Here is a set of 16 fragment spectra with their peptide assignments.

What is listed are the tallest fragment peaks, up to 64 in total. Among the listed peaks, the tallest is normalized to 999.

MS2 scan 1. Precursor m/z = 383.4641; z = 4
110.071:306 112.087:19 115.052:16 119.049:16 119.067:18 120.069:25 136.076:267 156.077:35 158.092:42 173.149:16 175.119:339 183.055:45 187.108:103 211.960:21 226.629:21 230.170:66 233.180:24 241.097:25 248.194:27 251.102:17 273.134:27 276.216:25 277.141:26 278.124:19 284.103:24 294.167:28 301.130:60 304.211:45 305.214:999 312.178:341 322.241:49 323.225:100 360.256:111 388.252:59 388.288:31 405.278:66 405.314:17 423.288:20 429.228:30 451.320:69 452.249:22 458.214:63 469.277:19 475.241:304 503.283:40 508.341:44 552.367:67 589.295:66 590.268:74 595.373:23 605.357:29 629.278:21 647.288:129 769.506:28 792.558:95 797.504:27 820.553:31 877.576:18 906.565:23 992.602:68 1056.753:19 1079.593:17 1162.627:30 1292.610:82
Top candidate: (tmtpro)-M(ox)K(tmtpro)GDYHR (prob. 99%)
Mods: a TMTpro tag on the N-terminus, oxidation on M1 and a TMTpro tag on K2; Theoretical neutral mass: 1529.8270 Da; Cleavages seen: 6 of 6; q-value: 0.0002
Marked peaks: cleaved tag (305.214), y2 (312.178), y1 (175.119), imm(H) (110.071), y3 (475.241), imm(Y) (136.076), y5 (647.288), y4 (590.268), b4-64 (992.602), y3-17 (458.214), y1-17 (158.092), b2-64 (820.553), internal K(tmtpro)GD (605.357), y2-18 (294.167), b1 (452.249), y5-18 (629.278), imm(R-17) (112.087), b3-64 (877.576), y6 (1079.593)

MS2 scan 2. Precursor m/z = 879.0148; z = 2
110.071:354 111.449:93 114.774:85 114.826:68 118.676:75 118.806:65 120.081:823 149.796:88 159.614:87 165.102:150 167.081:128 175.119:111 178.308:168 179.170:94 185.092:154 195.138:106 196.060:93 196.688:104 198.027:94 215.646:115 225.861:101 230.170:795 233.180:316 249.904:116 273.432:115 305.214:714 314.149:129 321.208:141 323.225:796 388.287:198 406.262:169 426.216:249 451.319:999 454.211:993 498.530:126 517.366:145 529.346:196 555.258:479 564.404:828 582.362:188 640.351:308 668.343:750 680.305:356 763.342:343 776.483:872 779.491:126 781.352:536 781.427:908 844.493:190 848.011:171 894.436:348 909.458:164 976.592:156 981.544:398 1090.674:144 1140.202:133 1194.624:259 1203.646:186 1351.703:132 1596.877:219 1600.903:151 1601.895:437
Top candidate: [+304.2071]-C[+45.9877]TLLVTPDLK[+304.2071] (prob. 90%)
Marked peaks: y1 (451.319), b1 (454.211), b4 (781.427), y4 (776.483), y2 (564.404), b3 (668.343), cleaved tag (305.214), b2 (555.258), b6 (981.544), a3 (640.351), a1 (426.216), y6 (976.592)

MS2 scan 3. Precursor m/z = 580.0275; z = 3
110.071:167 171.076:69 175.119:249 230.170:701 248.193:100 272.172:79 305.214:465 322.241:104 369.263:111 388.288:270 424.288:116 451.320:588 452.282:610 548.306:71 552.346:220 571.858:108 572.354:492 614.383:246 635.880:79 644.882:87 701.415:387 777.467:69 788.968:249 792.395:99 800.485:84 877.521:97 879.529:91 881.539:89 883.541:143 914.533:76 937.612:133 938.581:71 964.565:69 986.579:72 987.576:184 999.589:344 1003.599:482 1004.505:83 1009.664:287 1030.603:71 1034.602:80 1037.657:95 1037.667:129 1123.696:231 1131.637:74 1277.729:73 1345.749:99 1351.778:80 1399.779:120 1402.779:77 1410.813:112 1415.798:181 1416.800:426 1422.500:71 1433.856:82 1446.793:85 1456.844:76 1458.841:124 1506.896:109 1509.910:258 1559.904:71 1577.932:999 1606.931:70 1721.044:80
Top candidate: (tmtpro)-K(tmtpro)SNVSYK(tmtpro) (prob. 90%)
Mods: a TMTpro tag on the N-terminus, a TMTpro tag on K1 and a TMTpro tag on K7; Theoretical neutral mass: 1737.0607 Da; Cleavages seen: 6 of 6; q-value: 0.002
Marked peaks: y1 (451.320), cleaved tag (305.214), y3 (701.415), a4 (1009.664), y2 (614.383), b1^2+ (369.263), b4 (1037.657), y4 (800.485), y5 (914.533), b3 (938.581)

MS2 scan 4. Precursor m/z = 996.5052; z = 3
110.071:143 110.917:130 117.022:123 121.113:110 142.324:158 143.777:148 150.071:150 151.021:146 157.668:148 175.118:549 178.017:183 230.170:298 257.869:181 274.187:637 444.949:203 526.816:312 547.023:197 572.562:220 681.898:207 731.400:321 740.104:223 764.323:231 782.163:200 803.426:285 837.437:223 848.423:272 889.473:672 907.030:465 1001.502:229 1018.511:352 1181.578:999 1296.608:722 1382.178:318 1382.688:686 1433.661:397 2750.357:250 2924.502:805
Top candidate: (tmtpro)-GK(tmtpro)EEM(ox)LNQHDYESASLQEVR (prob. 90%)
Mods: a TMTpro tag on the N-terminus, a TMTpro tag on K2 and oxidation on M5; Theoretical neutral mass: 2986.4951 Da; Cleavages seen: 9 of 19; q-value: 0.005
Marked peaks: y10 (1181.578), y11 (1296.608), y8 (889.473), y2 (274.187), y1 (175.118), y12 (1433.661), y9 (1018.511), y6 (731.400), b4^2+ (526.816), b9-18^2+ (837.437), imm(H) (110.071)

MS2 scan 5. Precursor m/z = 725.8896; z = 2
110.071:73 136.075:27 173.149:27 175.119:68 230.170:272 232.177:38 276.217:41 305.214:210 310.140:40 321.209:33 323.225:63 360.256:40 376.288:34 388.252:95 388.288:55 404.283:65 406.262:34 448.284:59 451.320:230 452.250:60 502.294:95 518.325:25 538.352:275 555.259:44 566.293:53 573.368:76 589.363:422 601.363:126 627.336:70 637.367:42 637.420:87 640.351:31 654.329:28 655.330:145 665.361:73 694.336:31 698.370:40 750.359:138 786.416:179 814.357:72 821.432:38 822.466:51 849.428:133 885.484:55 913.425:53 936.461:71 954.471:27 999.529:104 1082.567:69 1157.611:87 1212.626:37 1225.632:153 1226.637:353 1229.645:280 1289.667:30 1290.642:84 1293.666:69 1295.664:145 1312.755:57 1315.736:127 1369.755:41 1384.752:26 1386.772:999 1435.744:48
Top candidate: [+304.2071]-M[+15.9949]NVC[+45.9877]VSK[+304.2071] (prob. 90%)
Marked peaks: y2 (538.352), y1 (451.320), cleaved tag (305.214), y4 (786.416), b4-64 (750.359), b5-64 (849.428), b3-64 (601.363), y6 (999.529), b2-64 (502.294), y3 (637.420), b3 (665.361), b4 (814.357), b6-64 (936.461), b1 (452.250), y5 (885.484), b5 (913.425), b2 (566.293), a3 (637.367)

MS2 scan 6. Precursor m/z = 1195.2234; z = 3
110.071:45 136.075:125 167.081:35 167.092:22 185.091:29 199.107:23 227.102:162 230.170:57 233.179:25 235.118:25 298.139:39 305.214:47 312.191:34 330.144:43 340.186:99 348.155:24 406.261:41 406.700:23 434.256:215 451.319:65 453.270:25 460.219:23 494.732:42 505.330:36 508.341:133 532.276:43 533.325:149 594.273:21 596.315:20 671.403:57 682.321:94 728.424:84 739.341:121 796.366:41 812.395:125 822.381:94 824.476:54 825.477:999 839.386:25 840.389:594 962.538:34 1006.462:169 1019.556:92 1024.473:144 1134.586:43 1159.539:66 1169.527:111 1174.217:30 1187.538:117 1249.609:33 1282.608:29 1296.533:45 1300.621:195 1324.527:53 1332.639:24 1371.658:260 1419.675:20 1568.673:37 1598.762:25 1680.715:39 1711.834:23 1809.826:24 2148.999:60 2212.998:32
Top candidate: [+304.2071]-EVC[+45.9877]GTPSYLAPEIIQC[+45.9877]SM[+15.9949]DDGHPGYGK[+304.2071] (prob. 90%)
Marked peaks: y5 (825.477), b5 (840.389), b10 (1371.658), b1 (434.256), b9 (1300.621), b7-18 (1006.462), internal PE (227.102), b2 (533.325), b7 (1024.473), y2 (508.341), a5 (812.395), imm(Y) (136.075), b4 (739.341), b8 (1187.538), b8-18 (1169.527), internal PEI (340.186), b3 (682.321), b5-18 (822.381), y7 (1019.556), y4 (728.424), a8 (1159.539), y1 (451.319), y17-64 (2148.999), y3 (671.403), cleaved tag (305.214), imm(H) (110.071), y8 (1134.586), internal PSYLA (532.276), internal PSY-18 (330.144), a1 (406.261), internal APE (298.139), y12-64 (1568.673), a2 (505.330), internal PS-18 (167.081), y6 (962.538), y9 (1249.609), y17 (2212.998), internal PS (185.091), b9-18 (1282.608), internal HP (235.118), internal PEII (453.270), y10-64 (1332.639), internal PSY (348.155), y14-64 (1809.826), internal TP (199.107), y11-64 (1419.675)

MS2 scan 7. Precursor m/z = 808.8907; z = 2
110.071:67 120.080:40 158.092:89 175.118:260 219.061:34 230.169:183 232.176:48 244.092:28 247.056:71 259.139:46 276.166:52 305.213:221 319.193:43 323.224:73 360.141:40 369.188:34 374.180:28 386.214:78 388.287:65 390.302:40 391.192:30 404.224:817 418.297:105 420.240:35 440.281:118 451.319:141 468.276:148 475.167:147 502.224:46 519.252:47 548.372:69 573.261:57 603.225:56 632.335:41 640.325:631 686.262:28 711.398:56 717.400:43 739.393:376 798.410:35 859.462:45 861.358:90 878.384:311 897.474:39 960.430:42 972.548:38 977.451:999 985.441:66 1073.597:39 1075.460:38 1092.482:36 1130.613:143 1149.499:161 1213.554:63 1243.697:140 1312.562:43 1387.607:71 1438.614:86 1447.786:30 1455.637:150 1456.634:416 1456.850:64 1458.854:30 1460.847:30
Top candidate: [+304.2071]-YGDVPC[+45.9877]LDQTR (prob. 90%)
Marked peaks: y8 (977.451), y3 (404.224), b3 (640.325), b4 (739.393), y7 (878.384), y1 (175.118), cleaved tag (305.213), y10 (1149.499), b1 (468.276), internal PC[+45.9877]LD (475.167), a1 (440.281), y7-17 (861.358), y1-17 (158.092), y3-18 (386.214), internal PC[+45.9877] (247.056), b6 (985.441), b8 (1213.554), a4 (711.398), internal PC[+45.9877]LDQ (603.225), y2 (276.166), y4 (519.252), y2-17 (259.139), y4-17 (502.224), y8-17 (960.430), y5 (632.335), internal PC[+45.9877]L (360.141), y9-17 (1075.460), y9 (1092.482), internal PC[+45.9877]-28 (219.061), internal DQ (244.092)

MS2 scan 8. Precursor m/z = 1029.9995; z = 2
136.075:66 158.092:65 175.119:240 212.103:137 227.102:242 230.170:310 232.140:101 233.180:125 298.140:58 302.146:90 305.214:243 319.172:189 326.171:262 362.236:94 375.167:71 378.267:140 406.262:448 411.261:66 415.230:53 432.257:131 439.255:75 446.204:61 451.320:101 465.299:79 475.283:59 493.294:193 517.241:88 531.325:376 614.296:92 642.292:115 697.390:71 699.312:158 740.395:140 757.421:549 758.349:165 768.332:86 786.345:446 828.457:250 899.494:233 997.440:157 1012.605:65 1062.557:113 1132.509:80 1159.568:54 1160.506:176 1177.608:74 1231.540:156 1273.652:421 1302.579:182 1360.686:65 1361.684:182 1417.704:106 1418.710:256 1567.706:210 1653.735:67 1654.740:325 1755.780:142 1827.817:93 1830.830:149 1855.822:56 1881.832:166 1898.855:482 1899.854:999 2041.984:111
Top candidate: [+304.2071]-TSC[+45.9877]GSPNYAAPEVISGR (prob. 90%)
Marked peaks: y7 (757.421), b1 (406.262), b5 (786.345), y12 (1273.652), y5 (531.325), internal PEV (326.171), y8 (828.457), cleaved tag (305.214), internal PE (227.102), y1 (175.119), y9 (899.494), b2 (493.294), y3 (319.172), b10 (1302.579), b8 (1160.506), a5 (758.349), b4 (699.312), b7 (997.440), b9 (1231.540), a1 (378.267), y7-17 (740.395), internal PN (212.103), y4 (432.257), b3 (642.292), y10 (1062.557), y14 (1417.704), y2 (232.140), a3 (614.296), y3-17 (302.146), internal PNYAA (517.241), b5-18 (768.332), a8 (1132.509), a2 (465.299), internal PEVI (439.255), internal PNY (375.167), y16 (1653.735), imm(Y) (136.075), y13 (1360.686), y1-17 (158.092), internal PNYA (446.204), b2-18 (475.283), internal APE (298.140), y11-17 (1159.568), y4-17 (415.230)

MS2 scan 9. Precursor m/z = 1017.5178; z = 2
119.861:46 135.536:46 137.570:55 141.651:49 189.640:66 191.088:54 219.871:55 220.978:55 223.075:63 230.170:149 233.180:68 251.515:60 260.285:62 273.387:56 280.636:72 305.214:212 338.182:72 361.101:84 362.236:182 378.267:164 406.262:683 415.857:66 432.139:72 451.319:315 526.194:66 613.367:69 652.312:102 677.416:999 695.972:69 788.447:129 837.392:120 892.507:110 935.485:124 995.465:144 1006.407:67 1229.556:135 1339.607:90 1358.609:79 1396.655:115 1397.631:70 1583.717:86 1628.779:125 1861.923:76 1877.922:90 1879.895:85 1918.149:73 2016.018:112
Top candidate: [+304.2071]-TPC[+45.9877]NAGTFSQPEK[+304.2071] (prob. 90%)
Marked peaks: y3 (677.416), b1 (406.262), y1 (451.319), cleaved tag (305.214), a1 (378.267), b7 (995.465), b9 (1229.556), y4-17 (788.447), y12 (1628.779), b5 (837.392), y5 (892.507), b3 (652.312), b10-18 (1339.607), b12 (1583.717), internal PC[+45.9877]N (361.101), internal PC[+45.9877]NA (432.139)

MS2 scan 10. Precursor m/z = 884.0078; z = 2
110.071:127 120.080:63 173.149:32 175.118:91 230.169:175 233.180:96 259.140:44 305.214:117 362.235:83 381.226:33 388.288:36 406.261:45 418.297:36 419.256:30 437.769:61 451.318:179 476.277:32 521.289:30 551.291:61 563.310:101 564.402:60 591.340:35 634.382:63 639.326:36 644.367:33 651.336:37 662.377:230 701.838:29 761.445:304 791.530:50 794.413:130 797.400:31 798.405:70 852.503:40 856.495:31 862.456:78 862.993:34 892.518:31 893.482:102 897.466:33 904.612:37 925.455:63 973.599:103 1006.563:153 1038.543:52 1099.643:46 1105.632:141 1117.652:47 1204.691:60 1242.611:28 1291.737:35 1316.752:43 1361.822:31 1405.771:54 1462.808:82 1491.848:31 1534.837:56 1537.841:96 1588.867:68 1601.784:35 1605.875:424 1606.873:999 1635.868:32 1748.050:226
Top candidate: (tmtpro)-GGGSVVIVGSVAGFTR (prob. 99%)
Mods: a TMTpro tag on the N-terminus; Theoretical neutral mass: 1766.0011 Da; Cleavages seen: 12 of 15; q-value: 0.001
Marked peaks: b6 (761.445), b5 (662.377), y10 (1006.563), y11 (1105.632), y8 (794.413), cleaved tag (305.214), b8 (973.599), y9 (893.482), b4 (563.310), y1 (175.118), b1 (362.235), a5 (634.382), imm(F) (120.080), y5 (551.291), y12 (1204.691), y15 (1405.771), b10 (1117.652), b10-18 (1099.643), y2-17 (259.140), y13 (1291.737), b5-18 (644.367), b3 (476.277), b14 (1491.848), b2 (419.256)

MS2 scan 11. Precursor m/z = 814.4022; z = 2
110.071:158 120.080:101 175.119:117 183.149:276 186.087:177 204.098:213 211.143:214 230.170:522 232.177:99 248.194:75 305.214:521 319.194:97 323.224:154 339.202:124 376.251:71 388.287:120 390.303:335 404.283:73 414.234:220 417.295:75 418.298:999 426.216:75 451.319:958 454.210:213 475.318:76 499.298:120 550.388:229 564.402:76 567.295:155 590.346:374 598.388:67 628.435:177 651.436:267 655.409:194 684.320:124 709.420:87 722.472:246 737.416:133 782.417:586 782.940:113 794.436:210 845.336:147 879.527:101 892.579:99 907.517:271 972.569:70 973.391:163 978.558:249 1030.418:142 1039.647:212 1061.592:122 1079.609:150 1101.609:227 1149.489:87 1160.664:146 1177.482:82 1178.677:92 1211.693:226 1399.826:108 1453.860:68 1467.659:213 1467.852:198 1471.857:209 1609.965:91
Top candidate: [+304.2071]-C[+45.9877]IC[+45.9877]EQGFK[+304.2071] (prob. 90%)
Marked peaks: y1 (451.319), cleaved tag (305.214), b1 (454.210), y3 (655.409), b5 (973.391), b2 (567.295), b4 (845.336), b6 (1030.418), imm(F) (120.080), a7 (1149.489), b7 (1177.482), a1 (426.216), y2 (598.388)

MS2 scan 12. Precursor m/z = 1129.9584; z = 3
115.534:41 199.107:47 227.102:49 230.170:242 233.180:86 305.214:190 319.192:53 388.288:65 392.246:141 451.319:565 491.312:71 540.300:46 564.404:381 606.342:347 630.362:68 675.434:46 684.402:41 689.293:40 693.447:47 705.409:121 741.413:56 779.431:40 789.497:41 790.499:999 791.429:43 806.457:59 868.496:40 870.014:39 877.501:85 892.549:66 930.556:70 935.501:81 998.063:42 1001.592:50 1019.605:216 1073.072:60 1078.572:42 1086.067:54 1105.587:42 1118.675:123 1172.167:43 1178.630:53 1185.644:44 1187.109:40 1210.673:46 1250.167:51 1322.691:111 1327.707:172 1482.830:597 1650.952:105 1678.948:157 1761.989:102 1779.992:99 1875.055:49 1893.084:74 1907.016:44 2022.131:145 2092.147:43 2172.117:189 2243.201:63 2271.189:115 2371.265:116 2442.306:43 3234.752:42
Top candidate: [+304.2071]-SVDVTEK[+304.2071]DPVTLEC[+45.9877]VVAGTPELK[+304.2071] (prob. 90%)
Marked peaks: y4 (790.499), b8 (1482.830), y1 (451.319), y2 (564.404), b3 (606.342), y7 (1019.605), cleaved tag (305.214), b10 (1678.948), b13 (2022.131), b1 (392.246), y8 (1118.675), b4 (705.409), a10 (1650.952), b11-18 (1761.989), b11 (1779.992), b6 (935.501), b12 (1893.084), b2 (491.312), y6-18 (930.556), b5 (806.457), b14^2+ (1086.067), y7-18 (1001.592), b12-18 (1875.055), internal PE (227.102), internal TP (199.107), y3 (693.447), y3-18 (675.434), internal PVTLE (540.300), b7^2+ (684.402)

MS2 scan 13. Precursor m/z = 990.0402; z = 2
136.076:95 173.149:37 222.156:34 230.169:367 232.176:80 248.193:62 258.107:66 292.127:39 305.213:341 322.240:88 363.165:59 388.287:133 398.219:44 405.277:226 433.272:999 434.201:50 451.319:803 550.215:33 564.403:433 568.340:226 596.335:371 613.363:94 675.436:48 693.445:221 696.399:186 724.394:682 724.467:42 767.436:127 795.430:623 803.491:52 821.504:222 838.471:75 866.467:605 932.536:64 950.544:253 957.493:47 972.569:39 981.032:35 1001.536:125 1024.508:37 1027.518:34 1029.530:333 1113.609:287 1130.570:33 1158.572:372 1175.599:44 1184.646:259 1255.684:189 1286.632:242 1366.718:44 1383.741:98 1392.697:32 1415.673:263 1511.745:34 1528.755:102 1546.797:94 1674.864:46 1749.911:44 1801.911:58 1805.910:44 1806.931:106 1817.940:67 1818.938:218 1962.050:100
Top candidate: (tmtpro)-QYQAAYEQELK(tmtpro) (prob. 99%)
Mods: a TMTpro tag on the N-terminus and a TMTpro tag on K11; Theoretical neutral mass: 1978.0657 Da; Cleavages seen: 10 of 10; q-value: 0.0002
Marked peaks: b1 (433.272), y1 (451.319), b3 (724.394), b4 (795.430), b5 (866.467), y2 (564.403), b7 (1158.572), b2 (596.335), cleaved tag (305.213), b6 (1029.530), y6 (1113.609), b9 (1415.673), y7 (1184.646), y5 (950.544), b8 (1286.632), a1 (405.277), a2 (568.340), y4 (821.504), y3 (693.445), y8 (1255.684), a3 (696.399), a4 (767.436), a6 (1001.536), b10 (1528.755), y9 (1383.741), imm(Y) (136.076), y10 (1546.797), a5 (838.471), internal EQ (258.107), y5-18 (932.536), internal YQA (363.165), y4-18 (803.491), internal YQAA (434.201), y3-18 (675.436), y9-17 (1366.718), internal YQ (292.127), prec-18^2+ (981.032), a7 (1130.570), internal YEQE (550.215)

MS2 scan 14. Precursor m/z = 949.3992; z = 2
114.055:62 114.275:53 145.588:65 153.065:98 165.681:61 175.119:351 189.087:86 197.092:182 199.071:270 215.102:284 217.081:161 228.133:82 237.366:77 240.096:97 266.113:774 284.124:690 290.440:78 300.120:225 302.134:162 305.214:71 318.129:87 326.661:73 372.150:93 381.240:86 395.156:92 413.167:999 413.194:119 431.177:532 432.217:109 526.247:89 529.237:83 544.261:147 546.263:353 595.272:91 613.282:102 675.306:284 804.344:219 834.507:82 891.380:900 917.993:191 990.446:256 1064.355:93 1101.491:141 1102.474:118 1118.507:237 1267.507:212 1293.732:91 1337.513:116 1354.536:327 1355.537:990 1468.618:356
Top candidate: [+42.0106]-ATSELSC[+45.9877]QVSEENQER (prob. 90%)
Marked peaks: b4-18 (413.167), y7 (891.380), b3-18 (284.124), b4 (431.177), y4 (546.263), y1 (175.119), y11 (1354.536), y5 (675.306), b2 (215.102), internal SE-18 (199.071), y8 (990.446), y9 (1118.507), internal TSE-18 (300.120), y6 (804.344), y10 (1267.507), b2-18 (197.092), b3 (302.134), internal SE (217.081), b5 (544.261), y11-17 (1337.513), y3 (432.217), b6-18 (613.282), internal ENQ (372.150), b5-18 (526.247), internal TSE (318.129), internal TS (189.087), y4-17 (529.237), internal QV (228.133), b1 (114.055)

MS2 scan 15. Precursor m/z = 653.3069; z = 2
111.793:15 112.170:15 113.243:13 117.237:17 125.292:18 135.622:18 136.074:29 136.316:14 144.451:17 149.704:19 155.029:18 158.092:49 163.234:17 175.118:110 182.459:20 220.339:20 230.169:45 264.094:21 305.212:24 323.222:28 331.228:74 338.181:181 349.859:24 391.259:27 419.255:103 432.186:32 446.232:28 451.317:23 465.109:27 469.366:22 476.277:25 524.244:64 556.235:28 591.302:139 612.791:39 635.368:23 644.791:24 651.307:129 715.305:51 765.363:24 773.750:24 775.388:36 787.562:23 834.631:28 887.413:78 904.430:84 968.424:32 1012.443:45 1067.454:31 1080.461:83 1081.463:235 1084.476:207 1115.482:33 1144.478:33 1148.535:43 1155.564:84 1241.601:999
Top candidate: (tmtpro)-NGDTM(ox)EYR (prob. 98%)
Mods: a TMTpro tag on the N-terminus and oxidation on M5; Theoretical neutral mass: 1304.5992 Da; Cleavages seen: 5 of 7; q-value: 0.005
Marked peaks: y2 (338.181), b3 (591.302), y5-64 (651.307), y1 (175.118), b1 (419.255), b6-64 (904.430), y5 (715.305), y1-17 (158.092), b5-64 (775.388), b6 (968.424), imm(Y) (136.074), a1 (391.259), b2 (476.277), prec-17^2+ (644.791), cleaved tag (305.212)

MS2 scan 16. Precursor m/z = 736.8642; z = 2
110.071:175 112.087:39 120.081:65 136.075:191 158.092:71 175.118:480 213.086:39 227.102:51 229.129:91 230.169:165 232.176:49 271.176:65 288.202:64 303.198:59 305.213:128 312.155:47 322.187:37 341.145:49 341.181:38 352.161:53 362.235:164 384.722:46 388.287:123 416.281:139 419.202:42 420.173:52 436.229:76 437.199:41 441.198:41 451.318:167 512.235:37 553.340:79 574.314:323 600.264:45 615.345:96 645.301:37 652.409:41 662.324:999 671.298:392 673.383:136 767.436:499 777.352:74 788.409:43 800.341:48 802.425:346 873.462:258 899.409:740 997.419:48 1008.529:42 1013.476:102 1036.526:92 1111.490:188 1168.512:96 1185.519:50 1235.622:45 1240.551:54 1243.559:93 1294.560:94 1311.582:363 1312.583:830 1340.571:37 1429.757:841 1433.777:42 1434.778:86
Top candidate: [+304.2071]-GPDVEAYC[+45.9877]LR (prob. 90%)
Marked peaks: y7 (899.409), y1 (175.118), y5 (671.298), b5 (802.425), b3 (574.314), b6 (873.462), imm(Y) (136.075), y9 (1111.490), b1 (362.235), b4 (673.383), cleaved tag (305.213), b7 (1036.526), y1-17 (158.092), y2-17 (271.176), y2 (288.202), y3-17 (420.173), b8 (1185.519), y6 (800.341), internal PDV (312.155), y4 (600.264), a7 (1008.529), y3 (437.199), y7-18^2+ (441.198), imm(R-17) (112.087), internal PDVEA (512.235)

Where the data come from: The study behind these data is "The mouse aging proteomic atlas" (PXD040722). Material from Mus musculus was analysed. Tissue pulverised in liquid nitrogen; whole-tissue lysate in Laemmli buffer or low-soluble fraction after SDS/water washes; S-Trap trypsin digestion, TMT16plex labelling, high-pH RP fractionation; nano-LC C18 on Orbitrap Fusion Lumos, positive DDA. Peptides were produced with trypsin as the protease. The data come from Orbitrap Fusion Lumos.